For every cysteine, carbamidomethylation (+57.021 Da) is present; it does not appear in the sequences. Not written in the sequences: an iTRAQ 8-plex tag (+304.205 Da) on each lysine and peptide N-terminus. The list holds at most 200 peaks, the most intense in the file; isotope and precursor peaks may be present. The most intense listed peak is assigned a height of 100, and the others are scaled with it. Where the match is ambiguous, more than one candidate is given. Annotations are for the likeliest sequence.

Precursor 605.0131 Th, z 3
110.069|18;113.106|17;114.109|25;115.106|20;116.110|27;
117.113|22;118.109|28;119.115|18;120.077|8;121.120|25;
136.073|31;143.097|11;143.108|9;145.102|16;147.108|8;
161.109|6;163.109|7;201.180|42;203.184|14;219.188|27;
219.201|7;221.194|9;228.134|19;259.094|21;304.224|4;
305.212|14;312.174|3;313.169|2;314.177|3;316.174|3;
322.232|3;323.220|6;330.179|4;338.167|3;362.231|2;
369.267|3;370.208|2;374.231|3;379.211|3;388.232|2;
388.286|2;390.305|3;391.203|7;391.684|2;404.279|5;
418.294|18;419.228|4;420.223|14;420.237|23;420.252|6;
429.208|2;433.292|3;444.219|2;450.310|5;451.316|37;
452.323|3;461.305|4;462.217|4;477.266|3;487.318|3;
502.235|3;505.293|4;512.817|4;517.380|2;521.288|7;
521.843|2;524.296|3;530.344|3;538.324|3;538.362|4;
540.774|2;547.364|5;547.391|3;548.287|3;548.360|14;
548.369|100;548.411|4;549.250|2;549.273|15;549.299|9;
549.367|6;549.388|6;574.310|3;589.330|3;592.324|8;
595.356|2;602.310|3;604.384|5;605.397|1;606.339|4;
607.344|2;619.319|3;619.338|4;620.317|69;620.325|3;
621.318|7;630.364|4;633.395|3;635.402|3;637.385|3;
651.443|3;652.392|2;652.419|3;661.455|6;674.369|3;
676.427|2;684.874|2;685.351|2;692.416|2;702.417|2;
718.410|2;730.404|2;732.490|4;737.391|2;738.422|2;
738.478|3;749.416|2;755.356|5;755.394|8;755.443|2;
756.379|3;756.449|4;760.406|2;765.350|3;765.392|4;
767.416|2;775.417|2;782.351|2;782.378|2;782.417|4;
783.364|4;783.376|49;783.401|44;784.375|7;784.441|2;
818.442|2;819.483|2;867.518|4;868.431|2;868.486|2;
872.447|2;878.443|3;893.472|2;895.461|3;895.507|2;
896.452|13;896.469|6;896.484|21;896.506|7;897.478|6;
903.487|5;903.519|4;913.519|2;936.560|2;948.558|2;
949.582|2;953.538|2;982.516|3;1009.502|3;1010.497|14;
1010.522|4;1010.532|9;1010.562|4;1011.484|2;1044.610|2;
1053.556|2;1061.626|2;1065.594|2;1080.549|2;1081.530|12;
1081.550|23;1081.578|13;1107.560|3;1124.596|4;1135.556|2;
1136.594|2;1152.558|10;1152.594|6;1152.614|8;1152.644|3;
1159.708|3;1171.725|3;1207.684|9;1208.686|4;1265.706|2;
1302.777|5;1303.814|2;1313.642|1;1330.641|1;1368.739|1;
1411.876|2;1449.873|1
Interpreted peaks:
- reporter, 113.11
- reporter, 114.11
- reporter, 115.11
- reporter, 116.11
- reporter, 117.11
- reporter, 118.11
- reporter, 119.12
- reporter, 121.12
- immonium Y, 136.07
- intact tag, 305.21
- internal-LNAA, 370.21
- b1, 420.24
- y1, 451.32
- y1 isotope, 452.32
- a2, 521.29
- y2, 548.37
- b2, 549.27
- a3, 592.32
- b3-H2O, 602.31
- b3, 620.32
- b3 isotope, 621.32
- y3, 661.46
- y4, 732.49
- b4, 783.38
- b4 isotope, 784.38
- b5-H2O, 878.44
- b5, 896.47
- b5 isotope, 897.48
- a6, 982.52
- b6, 1010.50
- b7, 1081.55
- b8-NH3, 1135.56
- b8, 1152.59
Match: DEAYLNAAIPK
P(correct): 0.99
Matched intensity: 44%
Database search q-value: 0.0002
Precursor neutral mass: 1812.017 Da

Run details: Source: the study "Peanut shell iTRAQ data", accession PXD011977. Sample: Arachis hypogaea. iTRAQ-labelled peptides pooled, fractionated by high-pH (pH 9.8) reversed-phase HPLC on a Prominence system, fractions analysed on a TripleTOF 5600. Sample conditions: run type: fraction series; material: shell; extract: high-pH reversed-phase peptide fraction; itraq channels: mixed treatment conditions. Proteins were subjected to digestion with trypsin. The mass spectrometer used for acquisition was TripleTOF 5600.